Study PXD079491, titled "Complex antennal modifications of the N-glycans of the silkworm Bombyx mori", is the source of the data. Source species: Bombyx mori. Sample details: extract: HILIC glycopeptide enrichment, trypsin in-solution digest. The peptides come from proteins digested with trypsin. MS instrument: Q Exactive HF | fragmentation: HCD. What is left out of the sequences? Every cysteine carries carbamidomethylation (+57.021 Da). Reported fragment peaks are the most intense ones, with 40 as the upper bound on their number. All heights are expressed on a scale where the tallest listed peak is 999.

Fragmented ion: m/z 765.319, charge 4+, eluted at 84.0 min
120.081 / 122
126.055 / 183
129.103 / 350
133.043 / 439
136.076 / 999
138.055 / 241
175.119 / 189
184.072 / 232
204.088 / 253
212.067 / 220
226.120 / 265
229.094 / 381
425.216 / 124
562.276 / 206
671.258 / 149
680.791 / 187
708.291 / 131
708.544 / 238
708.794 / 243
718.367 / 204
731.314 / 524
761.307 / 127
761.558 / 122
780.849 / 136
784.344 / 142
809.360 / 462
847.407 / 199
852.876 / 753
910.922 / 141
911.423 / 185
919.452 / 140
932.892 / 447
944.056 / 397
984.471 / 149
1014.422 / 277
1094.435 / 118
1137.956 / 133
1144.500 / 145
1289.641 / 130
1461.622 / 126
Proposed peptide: NNPQGCLSCYCSGVTSECHEGVHYSR
Reliability: 99%
Other possibilities: none
PTMs: only the fixed ones
Formula: C122H184N40O45S4
Calculated monoisotopic mass: 3057.2222 Da
Explained intensity: 78%
Measured neutral mass: 3057.247 Da
What each peak is: Y immonium (136.08) | y15(2+) (852.88) | y12(2+) (731.31) | y14(2+) (809.36) | y16(2+) (932.89) | C(cam) immonium (133.04) | y24(3+) (944.06) | b2 (229.09) | y17(2+) (1014.42) | int(PQ) (226.12) | y24(4+) 2nd isotope (708.79) | y24(4+) isotope (708.54) | b2-NH3 (212.07) | y4 (562.28) | y6 (718.37) | y7 (847.41) | y1 (175.12) | y11(2+) (680.79) | y8 (984.47) | b6 (671.26) | y9 (1144.50) | b7 (784.34) | y13(2+) (780.85) | y19(2+) (1137.96) | y24(4+) (708.29) | y12 (1461.62) | y3 (425.22) | y18(2+) (1094.44)